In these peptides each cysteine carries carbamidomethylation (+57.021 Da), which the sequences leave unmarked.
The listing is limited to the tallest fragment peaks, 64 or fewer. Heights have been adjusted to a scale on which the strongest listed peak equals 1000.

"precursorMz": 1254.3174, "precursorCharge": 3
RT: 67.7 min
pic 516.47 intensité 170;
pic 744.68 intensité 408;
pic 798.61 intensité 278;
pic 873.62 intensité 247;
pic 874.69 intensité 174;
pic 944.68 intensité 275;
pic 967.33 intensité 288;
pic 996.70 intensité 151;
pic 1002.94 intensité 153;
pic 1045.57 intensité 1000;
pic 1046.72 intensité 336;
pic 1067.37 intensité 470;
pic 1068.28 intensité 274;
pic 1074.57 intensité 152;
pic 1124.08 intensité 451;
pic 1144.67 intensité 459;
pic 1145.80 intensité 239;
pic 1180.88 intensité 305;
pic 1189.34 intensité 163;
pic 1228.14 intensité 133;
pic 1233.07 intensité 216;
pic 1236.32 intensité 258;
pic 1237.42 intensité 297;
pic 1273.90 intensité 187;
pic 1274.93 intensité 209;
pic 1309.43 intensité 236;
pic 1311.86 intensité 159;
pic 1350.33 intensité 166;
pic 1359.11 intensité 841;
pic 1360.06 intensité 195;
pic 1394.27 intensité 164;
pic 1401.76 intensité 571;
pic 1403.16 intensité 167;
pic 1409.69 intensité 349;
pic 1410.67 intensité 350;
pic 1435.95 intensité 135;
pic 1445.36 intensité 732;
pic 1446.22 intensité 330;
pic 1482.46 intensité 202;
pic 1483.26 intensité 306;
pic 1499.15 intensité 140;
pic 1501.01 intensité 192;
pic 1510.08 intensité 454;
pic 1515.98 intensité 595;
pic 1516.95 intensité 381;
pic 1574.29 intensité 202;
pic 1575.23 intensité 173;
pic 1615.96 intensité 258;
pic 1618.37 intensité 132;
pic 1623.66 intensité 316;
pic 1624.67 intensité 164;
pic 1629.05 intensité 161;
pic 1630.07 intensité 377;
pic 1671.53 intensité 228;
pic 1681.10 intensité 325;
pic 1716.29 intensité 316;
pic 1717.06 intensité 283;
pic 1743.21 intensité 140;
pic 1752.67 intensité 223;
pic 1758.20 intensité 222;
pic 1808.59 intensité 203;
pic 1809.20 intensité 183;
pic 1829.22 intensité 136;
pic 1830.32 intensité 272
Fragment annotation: 516.47 y5 | 744.68 y7 | 873.62 y8 | 944.68 y9 | 1045.57 y10 | 1144.67 y11 | 1273.90 y12 | 1401.76 y13 | 1515.98 y14 | 1629.05 y15 | 1758.20 y16 | 1829.22 y17 | 1228.14 y23++ | 1482.46 y28++ | 798.61 b8 | 996.70 b10 | 967.33 b19++ | 1002.94 b20++ | 1067.37 b21++ | 1124.08 b22++ | 1180.88 b23++ | 1309.43 b25++ | 1359.11 b26++ | 1409.69 b27++ | 1623.66 b31++ | 1716.29 b33++ | 1435.95 b28-H2O++ | 1671.53 b32-H2O++ | 874.69 y8 iso1 | 1046.72 y10 iso1 | 1145.80 y11 iso1 | 1516.95 y14 iso1
Top candidate: LN[Ammonia-loss]GGAM[Oxidation]RVPTPNVSLVDLVAELNQEVTAEEVNAALK 30%; or LNGGAM[Oxidation]RVPTPN[Ammonia-loss]VSLVDLVAELNQEVTAEEVNAALK 5%
The site of the modification is ambiguous.

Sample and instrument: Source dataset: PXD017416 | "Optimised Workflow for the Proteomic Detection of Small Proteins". Organism(s): Bacillus subtilis subsp. subtilis str. 168. Digestion was done with trypsin. How were the ions fragmented? By CID. Low-resolution MS/MS; allow 0.5 m/z on fragment masses.